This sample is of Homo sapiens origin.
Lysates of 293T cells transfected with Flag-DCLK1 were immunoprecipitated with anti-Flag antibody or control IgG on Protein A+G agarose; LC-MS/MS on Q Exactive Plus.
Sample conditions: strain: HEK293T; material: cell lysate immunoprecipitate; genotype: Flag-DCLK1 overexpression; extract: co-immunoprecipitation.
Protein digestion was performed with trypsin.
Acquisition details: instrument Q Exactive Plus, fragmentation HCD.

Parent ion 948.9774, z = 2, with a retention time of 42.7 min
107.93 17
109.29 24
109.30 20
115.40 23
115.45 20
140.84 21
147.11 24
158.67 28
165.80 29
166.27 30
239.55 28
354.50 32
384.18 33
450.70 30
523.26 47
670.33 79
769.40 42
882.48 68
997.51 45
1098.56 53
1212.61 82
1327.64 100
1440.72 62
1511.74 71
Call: VGSAAALDNTDLVFGQYR
Estimated probability: 99%
Molecular formula: C83H129N23O28; Monoisotopic mass: 1895.9377 Da; Error: +1.3 ppm; Matched intensity: 64%; Protein match: 2-oxoisovalerate dehydrogenase subunit alpha, mitochondrial (BCKDHA, P12694); Location: 142-159
Marked peaks: 523.26 -> y4; 670.33 -> y5; 769.40 -> y6; 882.48 -> y7; 997.51 -> y8; 1098.56 -> y9; 1212.61 -> y10; 1327.64 -> y11; 1440.72 -> y12; 1511.74 -> y13